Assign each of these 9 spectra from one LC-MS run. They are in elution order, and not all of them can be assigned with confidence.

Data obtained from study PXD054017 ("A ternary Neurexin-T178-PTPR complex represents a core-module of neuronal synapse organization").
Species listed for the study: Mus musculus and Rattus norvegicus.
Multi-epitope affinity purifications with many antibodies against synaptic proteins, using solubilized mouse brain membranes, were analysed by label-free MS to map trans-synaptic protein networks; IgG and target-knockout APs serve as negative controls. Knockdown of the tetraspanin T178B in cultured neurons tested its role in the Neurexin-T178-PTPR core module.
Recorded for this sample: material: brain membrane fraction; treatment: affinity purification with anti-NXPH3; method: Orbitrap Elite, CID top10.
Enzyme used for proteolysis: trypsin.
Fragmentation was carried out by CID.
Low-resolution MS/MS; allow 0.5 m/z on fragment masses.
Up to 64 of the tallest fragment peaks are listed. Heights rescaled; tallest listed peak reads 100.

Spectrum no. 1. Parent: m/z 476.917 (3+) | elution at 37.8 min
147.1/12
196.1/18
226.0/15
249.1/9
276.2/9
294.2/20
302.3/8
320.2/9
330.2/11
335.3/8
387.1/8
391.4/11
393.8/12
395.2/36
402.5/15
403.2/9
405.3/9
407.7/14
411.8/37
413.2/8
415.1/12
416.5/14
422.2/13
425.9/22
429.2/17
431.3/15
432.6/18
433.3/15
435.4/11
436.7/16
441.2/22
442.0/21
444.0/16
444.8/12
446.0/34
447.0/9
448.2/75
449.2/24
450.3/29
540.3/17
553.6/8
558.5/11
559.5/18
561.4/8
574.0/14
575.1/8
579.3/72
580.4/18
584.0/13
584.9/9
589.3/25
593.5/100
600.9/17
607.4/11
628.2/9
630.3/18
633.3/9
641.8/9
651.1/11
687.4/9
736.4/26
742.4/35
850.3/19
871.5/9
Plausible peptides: {"[+27.9949]-SKGKEEYIATFK": "fair", "SK[+27.9949]GKEEYIATFK": "speculative", "S[+27.9949]KGKEEYIATFK": "speculative"}
Observed mass: 1427.729 Da
Assignments, assuming the first: y1 = 147.1 | y2 = 294.2 | b6-H2O^2 = 335.3 | y3 = 395.2 | b7^2 = 425.9 | b4 = 429.2 | y7^2 = 436.7 | y4-H2O = 448.2 | b5-H2O = 540.3 | y5 = 579.3 | y5 iso1 = 580.4 | y10^2 = 593.5 | b11^2 = 641.8 | b6 = 687.4 | y6 = 742.4 | b7 = 850.3 | y7 = 871.5

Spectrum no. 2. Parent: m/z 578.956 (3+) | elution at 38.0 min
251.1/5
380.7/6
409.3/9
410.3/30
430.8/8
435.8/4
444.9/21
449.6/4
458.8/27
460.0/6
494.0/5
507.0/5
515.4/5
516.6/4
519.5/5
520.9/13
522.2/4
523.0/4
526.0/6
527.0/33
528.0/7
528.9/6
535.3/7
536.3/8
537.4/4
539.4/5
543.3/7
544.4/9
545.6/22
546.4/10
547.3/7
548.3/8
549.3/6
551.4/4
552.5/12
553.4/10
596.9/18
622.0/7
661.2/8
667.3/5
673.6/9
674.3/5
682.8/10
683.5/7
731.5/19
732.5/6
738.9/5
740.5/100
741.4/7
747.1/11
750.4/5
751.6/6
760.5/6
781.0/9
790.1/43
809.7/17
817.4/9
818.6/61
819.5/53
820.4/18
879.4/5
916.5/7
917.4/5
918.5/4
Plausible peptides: {"VGVN[+0.9840]GDHHVPGNQYLK": "good"}
Observed mass: 1733.846 Da
Assignments: b8^2 = 409.3 | y7^2 or b5-H2O = 410.3 | b9^2 = 458.8 | y14^3 or b11-H2O^2 = 527.0 | b6 = 543.3 | y4 = 551.4 | y10^2 = 596.9 | y12^2 = 682.8 | y13-H2O^2 = 731.5 | y13^2 = 740.5 | y14-H2O^2 = 781.0 | y14^2 = 790.1 | b8 = 817.4 | y15^2 = 818.6 | b9 = 916.5 | b9 iso1 = 917.4

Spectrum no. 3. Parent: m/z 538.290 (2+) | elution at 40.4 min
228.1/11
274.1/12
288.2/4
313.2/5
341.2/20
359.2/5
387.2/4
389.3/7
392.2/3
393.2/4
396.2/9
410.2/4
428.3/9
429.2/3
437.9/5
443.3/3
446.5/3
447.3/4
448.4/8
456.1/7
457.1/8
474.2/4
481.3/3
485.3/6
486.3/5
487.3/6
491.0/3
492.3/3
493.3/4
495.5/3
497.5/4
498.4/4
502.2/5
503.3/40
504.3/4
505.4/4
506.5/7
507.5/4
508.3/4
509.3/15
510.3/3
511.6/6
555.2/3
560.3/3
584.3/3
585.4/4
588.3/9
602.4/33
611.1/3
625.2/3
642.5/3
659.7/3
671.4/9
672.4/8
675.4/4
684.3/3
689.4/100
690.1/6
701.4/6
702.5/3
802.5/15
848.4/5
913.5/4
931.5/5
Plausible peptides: {"[+27.9949]-SGTISVNTLR": "tentative", "SGT[+27.9949]ISVNTLR": "speculative", "S[+27.9949]GTISVNTLR": "speculative"}
Observed mass: 1074.565 Da
Assignments, assuming the first: b3 = 274.1 | y2 = 288.2 | a4 = 359.2 | b4 = 387.2 | y3 = 389.3 | b5 = 474.2 | y4-H2O = 485.3 | y4 = 503.3 | y4 iso1 = 504.3 | b6-H2O = 555.2 | y5-H2O = 584.3 | y5-NH3 = 585.4 | y5 = 602.4 | y6-H2O = 671.4 | y6 = 689.4 | y7 = 802.5

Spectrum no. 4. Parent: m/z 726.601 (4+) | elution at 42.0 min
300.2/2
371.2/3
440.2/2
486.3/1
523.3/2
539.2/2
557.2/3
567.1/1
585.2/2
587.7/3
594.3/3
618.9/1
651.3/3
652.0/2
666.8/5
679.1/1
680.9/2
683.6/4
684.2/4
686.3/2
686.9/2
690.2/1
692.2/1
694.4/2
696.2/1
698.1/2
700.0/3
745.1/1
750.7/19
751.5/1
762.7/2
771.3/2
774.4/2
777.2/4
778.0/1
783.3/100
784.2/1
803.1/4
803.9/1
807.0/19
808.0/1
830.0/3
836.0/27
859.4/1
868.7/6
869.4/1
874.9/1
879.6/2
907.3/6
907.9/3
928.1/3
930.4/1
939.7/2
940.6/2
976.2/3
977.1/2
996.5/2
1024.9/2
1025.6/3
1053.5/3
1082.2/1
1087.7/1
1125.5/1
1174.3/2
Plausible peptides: {"LADVSAPSGGPPPPHS[+79.9663]PYSGPPSRGSPVR": "tentative", "LADVSAPSGGPPPPHSPYSGPPSRGS[+79.9663]PVR": "speculative"}
Observed mass: 2902.375 Da
Assignments, assuming the first: b3 = 300.2 | y4-H2O = 440.2 | b6 = 557.2 | y22^3 or y23-H3PO4^3 = 750.7 | y23^3 = 783.3 | y24^3 = 807.0 | y25^3 = 836.0 | y27^3 = 907.3 | y20^2 = 1053.5

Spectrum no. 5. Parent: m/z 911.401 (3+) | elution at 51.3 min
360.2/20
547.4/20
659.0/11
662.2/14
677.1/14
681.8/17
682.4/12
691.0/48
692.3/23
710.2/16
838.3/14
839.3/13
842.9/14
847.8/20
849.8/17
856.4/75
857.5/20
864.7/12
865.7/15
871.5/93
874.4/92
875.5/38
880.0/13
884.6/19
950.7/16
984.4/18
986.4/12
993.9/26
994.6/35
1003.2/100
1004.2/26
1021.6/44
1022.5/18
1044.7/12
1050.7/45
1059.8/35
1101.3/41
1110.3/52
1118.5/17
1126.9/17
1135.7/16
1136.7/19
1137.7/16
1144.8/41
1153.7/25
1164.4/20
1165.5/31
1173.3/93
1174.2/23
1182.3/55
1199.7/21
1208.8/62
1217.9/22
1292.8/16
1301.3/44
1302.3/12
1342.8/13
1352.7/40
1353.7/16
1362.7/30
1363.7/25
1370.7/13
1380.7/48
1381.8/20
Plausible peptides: no peptide assigned
Observed mass: 2731.181 Da

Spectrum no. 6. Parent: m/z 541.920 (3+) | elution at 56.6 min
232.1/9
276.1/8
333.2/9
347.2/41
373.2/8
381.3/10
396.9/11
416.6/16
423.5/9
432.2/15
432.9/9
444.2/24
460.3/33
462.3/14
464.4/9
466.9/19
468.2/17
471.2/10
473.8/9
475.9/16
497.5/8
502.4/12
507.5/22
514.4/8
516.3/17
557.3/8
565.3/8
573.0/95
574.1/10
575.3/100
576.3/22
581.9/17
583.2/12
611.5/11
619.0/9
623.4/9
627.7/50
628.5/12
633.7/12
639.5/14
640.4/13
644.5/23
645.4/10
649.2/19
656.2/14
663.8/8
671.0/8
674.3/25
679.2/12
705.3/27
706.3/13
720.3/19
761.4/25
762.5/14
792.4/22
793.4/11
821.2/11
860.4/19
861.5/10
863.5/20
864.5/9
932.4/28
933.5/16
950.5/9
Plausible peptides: {"EGFQGC[+57.0215]LASVDLN[+0.9840]GR": "firm"}
Observed mass: 1622.738 Da
Assignments: y2 = 232.1 | y3 = 347.2 | y7^2 = 381.3 | b7^2 = 396.9 | b8^2 = 432.2 | b4-H2O = 444.2 | y4 = 460.3 | b9^2 = 475.9 | y5-H2O = 557.3 | y11-H2O^2 = 573.0 | y5 = 575.3 | y5 iso1 = 576.3 | y11^2 = 581.9 | b12^2 = 639.5 | y6 = 674.3 | b6 = 679.2 | y7 = 761.4 | y7 iso1 = 762.5 | b7 = 792.4 | b7 iso1 = 793.4 | b8 = 863.5 | b8 iso1 = 864.5 | b9-H2O = 932.4 | b9-H2O iso1 = 933.5

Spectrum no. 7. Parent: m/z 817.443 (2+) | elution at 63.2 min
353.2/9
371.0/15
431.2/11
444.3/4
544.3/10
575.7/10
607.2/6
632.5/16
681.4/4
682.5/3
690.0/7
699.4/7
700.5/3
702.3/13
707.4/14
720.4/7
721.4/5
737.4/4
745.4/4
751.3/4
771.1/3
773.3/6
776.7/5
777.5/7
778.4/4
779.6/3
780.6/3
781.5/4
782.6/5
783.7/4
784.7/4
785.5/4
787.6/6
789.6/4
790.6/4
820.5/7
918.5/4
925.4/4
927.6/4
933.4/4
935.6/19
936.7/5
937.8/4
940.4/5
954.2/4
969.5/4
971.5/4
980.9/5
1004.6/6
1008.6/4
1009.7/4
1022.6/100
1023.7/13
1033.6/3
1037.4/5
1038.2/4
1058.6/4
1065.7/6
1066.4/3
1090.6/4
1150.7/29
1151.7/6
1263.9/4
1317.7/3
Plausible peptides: {"[+27.9949]-NLDLKSDLYIGGVAK": "good"}
Observed mass: 1632.871 Da
Assignments: b3-H2O = 353.2 | b3 = 371.0 | y5 = 431.2 | y6 = 544.3 | y11^2 = 575.7 | y12^2 = 632.5 | b6-H2O = 681.4 | y13^2 = 690.0 | b6 = 699.4 | b6 iso1 = 700.5 | y7 = 707.4 | y8 = 820.5 | y9-NH3 = 918.5 | b8 = 927.6 | y9 = 935.6 | y9 iso1 = 936.7 | y10-H2O = 1004.6 | y10 = 1022.6 | y10 iso1 = 1023.7 | b9 = 1090.6 | y11 = 1150.7 | y11 iso1 = 1151.7 | y12 = 1263.9 | b12 = 1317.7

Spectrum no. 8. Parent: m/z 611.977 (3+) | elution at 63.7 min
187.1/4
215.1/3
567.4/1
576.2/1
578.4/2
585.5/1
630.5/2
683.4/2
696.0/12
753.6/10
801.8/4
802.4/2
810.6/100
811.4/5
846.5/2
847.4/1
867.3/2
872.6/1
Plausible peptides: {"TLNDMRQEYE[-18.0106]QLIAK": "fair", "TLNDMRQE[-18.0106]YEQLIAK": "speculative"}
Observed mass: 1832.909 Da
Assignments, assuming the first: a2 = 187.1 | b2 = 215.1 | y14^3 = 578.4 | y10^2 = 630.5 | y6 = 683.4 | y11^2 or b11^2 = 696.0 | y12^2 = 753.6 | y13^2 = 810.6 | y7 = 846.5 | y7 iso1 = 847.4 | y14^2 = 867.3

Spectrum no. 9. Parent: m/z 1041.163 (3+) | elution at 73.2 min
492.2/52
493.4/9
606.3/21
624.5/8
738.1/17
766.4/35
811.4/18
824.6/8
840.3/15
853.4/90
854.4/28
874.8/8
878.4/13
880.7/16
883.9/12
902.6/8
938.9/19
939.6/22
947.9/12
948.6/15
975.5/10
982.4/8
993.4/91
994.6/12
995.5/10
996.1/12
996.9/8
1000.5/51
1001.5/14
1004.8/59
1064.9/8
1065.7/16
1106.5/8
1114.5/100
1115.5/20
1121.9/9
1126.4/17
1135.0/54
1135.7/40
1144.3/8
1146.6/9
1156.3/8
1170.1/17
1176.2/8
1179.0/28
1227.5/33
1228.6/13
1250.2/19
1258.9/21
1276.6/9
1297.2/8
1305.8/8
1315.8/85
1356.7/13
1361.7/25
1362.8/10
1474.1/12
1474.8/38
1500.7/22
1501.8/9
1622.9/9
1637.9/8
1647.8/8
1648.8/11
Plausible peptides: {"DLDN[+0.9840]GHINIPTGILFGSEINFSC[+57.0215]NPGYR": "tentative", "DLDNGHIN[+0.9840]IPTGILFGSEINFSC[+57.0215]NPGYR": "speculative"}
Observed mass: 3120.467 Da
Assignments, assuming the first: y4 = 492.2 | y4 iso1 = 493.4 | y5 = 606.3 | b14^2 = 738.1 | y6 or b7 = 766.4 | b15^2 = 811.4 | y14^2 = 824.6 | b16^2 = 840.3 | y7 = 853.4 | y7 iso1 = 854.4 | b17^2 = 883.9 | b18^2 = 947.9 | b9-H2O = 975.5 | y8-H2O = 982.4 | b9 = 993.4 | b9 iso1 = 994.6 | y8 = 1000.5 | y8 iso1 = 1001.5 | b19^2 = 1004.8 | y19^2 = 1064.9 | y9 = 1114.5 | y9 iso1 = 1115.5 | y20^2 = 1121.9 | b21^2 = 1135.0 | y21^2 or b22^2 = 1179.0 | y10 = 1227.5 | y10 iso1 = 1228.6 | b23^2 = 1258.9 | b24^2 = 1315.8 | y11 = 1356.7 | b13 = 1361.7 | b13 iso1 = 1362.8 | b14 = 1474.8 | y13 = 1500.7 | y13 iso1 = 1501.8 | y14 = 1647.8